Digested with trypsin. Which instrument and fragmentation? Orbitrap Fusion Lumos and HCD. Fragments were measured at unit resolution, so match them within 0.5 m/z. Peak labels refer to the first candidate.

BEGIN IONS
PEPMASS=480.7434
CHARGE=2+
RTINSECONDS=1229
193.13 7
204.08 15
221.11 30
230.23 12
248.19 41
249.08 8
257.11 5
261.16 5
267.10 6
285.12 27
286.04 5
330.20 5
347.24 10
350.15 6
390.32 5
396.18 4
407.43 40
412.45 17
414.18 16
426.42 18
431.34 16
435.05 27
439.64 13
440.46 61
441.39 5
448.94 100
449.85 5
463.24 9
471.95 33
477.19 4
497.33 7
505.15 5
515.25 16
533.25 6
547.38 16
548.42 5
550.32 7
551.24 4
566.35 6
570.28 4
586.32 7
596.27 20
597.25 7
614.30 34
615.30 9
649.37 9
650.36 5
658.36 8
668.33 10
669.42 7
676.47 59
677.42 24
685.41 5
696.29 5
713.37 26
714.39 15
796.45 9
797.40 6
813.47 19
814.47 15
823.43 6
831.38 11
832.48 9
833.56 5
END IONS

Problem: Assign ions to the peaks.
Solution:
  676.47 y6
  248.19 y2
  407.43 y7^2
  614.30 b5
  471.95 precursor-H2O^2
  285.12 b2
  713.37 b6
  677.42 y6 13C
  596.27 b5-H2O
  813.47 y7
  515.25 b4
  414.18 b3
  547.38 y5
  714.39 b6 13C
  230.23 y2-H2O
  347.24 y3
  615.30 b5 13C
  796.45 b7-H2O or y7-NH3
  658.36 y6-H2O
  597.25 b5-H2O 13C
  586.32 a5
  267.10 b2-H2O
  548.42 y5 13C
  257.11 a2
  685.41 a6
  396.18 b3-H2O

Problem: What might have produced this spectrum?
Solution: M[+15.9949]HETVVTK
How sure: firm

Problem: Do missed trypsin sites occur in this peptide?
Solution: No site was missed.

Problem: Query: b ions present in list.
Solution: b2, b3, b4, b5 and b6.

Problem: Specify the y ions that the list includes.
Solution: y2, y3, y5, y6 and y7.

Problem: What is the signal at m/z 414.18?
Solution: It is b3 at m/z 414.18: the first 3 residues (MHE), charge 1+.